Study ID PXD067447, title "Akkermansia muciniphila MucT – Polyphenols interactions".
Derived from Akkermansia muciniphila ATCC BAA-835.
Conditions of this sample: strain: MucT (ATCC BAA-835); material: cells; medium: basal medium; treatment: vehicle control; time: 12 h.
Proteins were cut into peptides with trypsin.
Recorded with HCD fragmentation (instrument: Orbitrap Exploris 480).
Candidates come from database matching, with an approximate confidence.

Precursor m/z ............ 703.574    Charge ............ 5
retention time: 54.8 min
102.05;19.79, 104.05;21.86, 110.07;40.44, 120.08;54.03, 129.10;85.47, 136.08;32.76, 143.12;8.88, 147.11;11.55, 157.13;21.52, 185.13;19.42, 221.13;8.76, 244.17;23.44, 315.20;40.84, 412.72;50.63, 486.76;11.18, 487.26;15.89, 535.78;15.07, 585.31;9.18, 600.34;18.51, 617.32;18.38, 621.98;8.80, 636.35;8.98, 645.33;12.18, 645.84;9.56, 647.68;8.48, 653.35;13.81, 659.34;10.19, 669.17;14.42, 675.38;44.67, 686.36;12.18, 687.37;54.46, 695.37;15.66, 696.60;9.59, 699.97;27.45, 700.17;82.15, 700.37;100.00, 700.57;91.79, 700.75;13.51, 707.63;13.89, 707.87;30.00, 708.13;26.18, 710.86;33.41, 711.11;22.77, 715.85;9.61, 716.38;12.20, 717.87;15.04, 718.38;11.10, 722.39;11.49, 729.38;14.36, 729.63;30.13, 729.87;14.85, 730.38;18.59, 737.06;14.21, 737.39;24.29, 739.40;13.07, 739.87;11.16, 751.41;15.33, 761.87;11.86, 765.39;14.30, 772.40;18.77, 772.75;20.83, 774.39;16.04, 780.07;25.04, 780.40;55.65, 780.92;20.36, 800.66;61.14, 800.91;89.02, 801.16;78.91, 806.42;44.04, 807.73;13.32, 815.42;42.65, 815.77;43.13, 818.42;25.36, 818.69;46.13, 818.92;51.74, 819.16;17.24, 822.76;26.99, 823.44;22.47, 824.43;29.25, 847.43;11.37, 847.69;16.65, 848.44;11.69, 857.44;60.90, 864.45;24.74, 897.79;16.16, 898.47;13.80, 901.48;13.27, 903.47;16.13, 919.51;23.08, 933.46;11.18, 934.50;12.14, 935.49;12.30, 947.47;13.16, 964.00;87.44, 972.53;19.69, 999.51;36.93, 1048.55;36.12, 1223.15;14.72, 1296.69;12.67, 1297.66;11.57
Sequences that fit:
1) RIYLEMLEKEGMQPIREVVEFVHSLGDAPK (0.99)
Modified residues: none; Formula: C157H253N41O46S2; Monoisotopic mass: 3512.8160 Da; Intensity explained: 40%; Bond coverage: 18 of 29; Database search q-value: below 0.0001; Organism: Akkermansia muciniphila; Order not fixed by the main ion series: R1-E5, G11-P14, I15-V18, G26-D27
Peak annotations:
  102.05 E immonium
  104.05 M immonium
  110.07 H immonium
  120.08 F immonium
  129.10 y1-H2O
  136.08 Y immonium
  147.11 y1
  244.17 y2
  315.20 y3
  412.72 y8²⁺
  487.26 y5
  535.78 y10²⁺
  600.34 y6
  653.35 b10²⁺
  675.38 b5
  687.37 y7
  699.97 precursor-H2O⁵⁺
  700.17 precursor-NH3⁵⁺
  737.06 y20³⁺
  737.39 y20³⁺ iso1
  739.40 b18³⁺
  772.40 b19³⁺
  780.07 y21³⁺
  780.40 y21³⁺ iso1
  806.42 b6
  815.42 b20³⁺
  822.76 y22³⁺
  824.43 y8
  864.45 b21³⁺
  898.47 y16²⁺
  903.47 y24³⁺
  919.51 b7
  1048.55 b8